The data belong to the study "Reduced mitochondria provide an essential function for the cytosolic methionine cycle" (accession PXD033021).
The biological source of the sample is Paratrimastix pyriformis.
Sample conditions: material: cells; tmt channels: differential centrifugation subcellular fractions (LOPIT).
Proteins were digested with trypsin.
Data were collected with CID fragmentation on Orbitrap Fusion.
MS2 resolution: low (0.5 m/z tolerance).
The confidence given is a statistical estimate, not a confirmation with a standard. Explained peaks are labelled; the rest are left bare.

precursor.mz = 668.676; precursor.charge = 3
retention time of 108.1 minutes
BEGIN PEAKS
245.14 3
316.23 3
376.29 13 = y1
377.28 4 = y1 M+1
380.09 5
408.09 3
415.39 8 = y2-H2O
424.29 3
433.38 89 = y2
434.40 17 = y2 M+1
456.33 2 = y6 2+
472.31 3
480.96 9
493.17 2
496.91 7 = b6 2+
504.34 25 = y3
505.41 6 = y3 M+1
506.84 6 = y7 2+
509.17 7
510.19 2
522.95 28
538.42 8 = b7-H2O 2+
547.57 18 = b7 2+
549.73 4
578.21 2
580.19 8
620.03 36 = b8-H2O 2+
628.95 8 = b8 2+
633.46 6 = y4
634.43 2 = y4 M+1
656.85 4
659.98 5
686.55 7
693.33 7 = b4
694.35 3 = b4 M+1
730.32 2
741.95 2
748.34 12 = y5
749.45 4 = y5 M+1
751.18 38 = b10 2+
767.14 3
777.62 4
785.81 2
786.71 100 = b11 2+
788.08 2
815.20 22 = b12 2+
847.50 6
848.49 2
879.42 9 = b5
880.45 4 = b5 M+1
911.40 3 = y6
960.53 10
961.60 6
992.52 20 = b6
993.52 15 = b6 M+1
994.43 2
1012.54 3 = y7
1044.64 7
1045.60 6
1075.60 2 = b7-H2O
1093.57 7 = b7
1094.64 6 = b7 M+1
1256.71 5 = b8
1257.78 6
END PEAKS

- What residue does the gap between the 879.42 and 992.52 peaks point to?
  Gap of 113.10 observed, consistent with residue mass 113.08 for leucine or isoleucine (L/I).

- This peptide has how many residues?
  13 residues long.

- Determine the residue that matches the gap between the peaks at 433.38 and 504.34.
  Measured gap 70.96 versus residue mass 71.04: a match to alanine (A).

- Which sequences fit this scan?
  {"(+229.16)-GNYEWITYDEAGK(+229.16)": 0.99}

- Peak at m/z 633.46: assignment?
  m/z 633.46 = y4; the last 4 residues (EAGK), charge 1+.

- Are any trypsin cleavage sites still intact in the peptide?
  No site was missed.

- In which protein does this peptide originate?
  Fatty acyl-CoA synthetase A (PAPYR_5123, A0ABQ8UKW5), residues 61 to 73.